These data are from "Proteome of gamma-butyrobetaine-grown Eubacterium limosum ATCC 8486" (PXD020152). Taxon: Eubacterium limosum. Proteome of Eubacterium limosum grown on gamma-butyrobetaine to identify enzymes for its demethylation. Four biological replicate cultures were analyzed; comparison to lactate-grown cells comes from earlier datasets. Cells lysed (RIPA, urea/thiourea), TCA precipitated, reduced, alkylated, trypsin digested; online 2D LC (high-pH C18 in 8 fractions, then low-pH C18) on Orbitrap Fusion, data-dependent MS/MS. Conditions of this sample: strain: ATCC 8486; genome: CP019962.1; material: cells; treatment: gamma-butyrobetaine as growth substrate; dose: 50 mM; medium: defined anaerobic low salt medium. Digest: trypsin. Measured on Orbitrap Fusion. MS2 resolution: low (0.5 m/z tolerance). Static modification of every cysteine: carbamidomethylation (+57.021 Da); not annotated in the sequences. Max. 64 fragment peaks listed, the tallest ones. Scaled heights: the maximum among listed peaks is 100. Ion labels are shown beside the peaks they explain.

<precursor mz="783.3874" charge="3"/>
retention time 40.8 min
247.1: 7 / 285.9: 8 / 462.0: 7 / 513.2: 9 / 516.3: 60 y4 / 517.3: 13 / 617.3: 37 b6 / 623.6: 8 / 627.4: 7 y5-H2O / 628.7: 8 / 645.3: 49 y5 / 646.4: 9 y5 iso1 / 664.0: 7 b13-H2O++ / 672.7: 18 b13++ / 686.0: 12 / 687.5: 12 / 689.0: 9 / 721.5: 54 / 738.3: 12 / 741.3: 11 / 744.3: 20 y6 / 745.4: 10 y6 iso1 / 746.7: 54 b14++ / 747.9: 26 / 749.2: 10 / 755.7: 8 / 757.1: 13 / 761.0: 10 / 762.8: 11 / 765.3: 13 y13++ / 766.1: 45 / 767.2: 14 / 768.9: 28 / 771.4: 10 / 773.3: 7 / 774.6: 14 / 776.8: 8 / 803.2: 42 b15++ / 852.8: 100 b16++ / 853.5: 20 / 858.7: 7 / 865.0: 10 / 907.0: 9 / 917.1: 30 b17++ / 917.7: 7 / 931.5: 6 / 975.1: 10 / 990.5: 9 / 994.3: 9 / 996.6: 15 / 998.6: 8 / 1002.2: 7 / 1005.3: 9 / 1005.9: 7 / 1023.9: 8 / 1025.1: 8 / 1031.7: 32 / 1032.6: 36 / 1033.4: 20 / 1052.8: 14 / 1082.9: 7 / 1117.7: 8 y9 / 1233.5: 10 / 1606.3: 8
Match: SAEDTISDVDVVLFLVEPEDR (confidence 90%)
PTMs: none | Elemental formula: C102H162N24O39 | Theoretical neutral mass: 2347.1431 Da | Intensity explained: 42% | Order taken from the database: S1-I6, S7-D8, V9-V12, P18-R21